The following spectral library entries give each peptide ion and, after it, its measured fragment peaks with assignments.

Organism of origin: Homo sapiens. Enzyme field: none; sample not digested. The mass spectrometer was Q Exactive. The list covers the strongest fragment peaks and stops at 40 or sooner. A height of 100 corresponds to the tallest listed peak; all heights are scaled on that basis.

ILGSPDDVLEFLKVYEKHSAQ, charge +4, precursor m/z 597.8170
110.07 : 3.0 <imm H> | 117.07 : 2.1 <internal GS-28> | 120.08 : 8.1 <imm F> | 129.10 : 11.3 | 130.05 : 2.0 <y1-17>
136.08 : 4.7 <imm Y> | 145.06 : 3.2 <internal GS> | 147.08 : 4.5 <y1> | 171.11 : 2.2 <internal LG> | 185.09 : 2.0 <internal SP>
199.18 : 21.6 <a2> | 213.09 : 3.4 <internal PD> | 227.17 : 7.9 <b2> | 249.16 : 2.5 | 328.11 : 5.7 <internal PDD>
427.18 : 2.4 <internal PDDV> | 442.20 : 3.5 <y4> | 570.30 : 2.2 <y5> | 698.34 : 3.6 <b7> | 862.40 : 6.5 <y7>
1089.57 : 5.3 <y9> | 1156.63 : 2.3 | 1193.65 : 3.4 | 1195.65 : 2.8 | 1202.65 : 3.7 <y10>
1349.71 : 7.8 <y11> | 1478.76 : 13.4 <y12> | 1591.85 : 21.9 <y13> | 1690.92 : 5.6 <y14> | 1695.87 : 2.3
1805.94 : 10.8 <y15> | 1871.96 : 5.1 | 1920.96 : 19.6 <y16> | 2000.00 : 8.5 <y17-18> | 2018.02 : 100.0 <y17>
2087.04 : 5.2 <y18-18> | 2105.04 : 8.7 <y18> | 2144.06 : 6.2 <y19-18> | 2162.09 : 2.6 <y19> | 2385.67 : 1.9
Confidence: high

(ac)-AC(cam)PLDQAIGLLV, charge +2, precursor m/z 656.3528
114.06 : 10.9 <b1> | 118.09 : 6.3 <y1> | 131.08 : 14.3 | 133.04 : 100.0 <imm C(cam)> | 133.09 : 5.1
183.08 : 5.6 | 183.15 : 4.6 | 231.17 : 41.4 <y2> | 246.09 : 9.6 <a2> | 274.09 : 44.5 <b2>
284.20 : 8.2 <internal IGL> | 315.13 : 4.6 <internal DQA> | 326.17 : 20.9 <internal PLD> | 371.14 : 4.6 <b3> | 454.23 : 25.9 <internal PLDQ>
484.22 : 6.7 <b4> | 486.20 : 4.5 <internal C(cam)PLD> | 497.27 : 4.1 | 525.27 : 25.7 <internal PLDQA> | 598.32 : 4.1
599.25 : 6.0 <b5> | 610.36 : 5.6 | 614.26 : 5.4 | 638.35 : 18.3 <internal PLDQAI> | 678.35 : 6.3
685.30 : 8.6 | 695.37 : 28.7 | 727.31 : 5.5 <b6> | 780.46 : 9.5 | 790.45 : 4.7
791.43 : 5.7 | 798.34 : 45.1 <b7> | 808.46 : 32.2 | 855.40 : 31.3 | 893.55 : 3.9
903.53 : 4.2 | 911.43 : 6.6 <b8> | 921.54 : 17.0 | 968.47 : 18.7 | 1038.62 : 9.5 <y10>
Confidence: high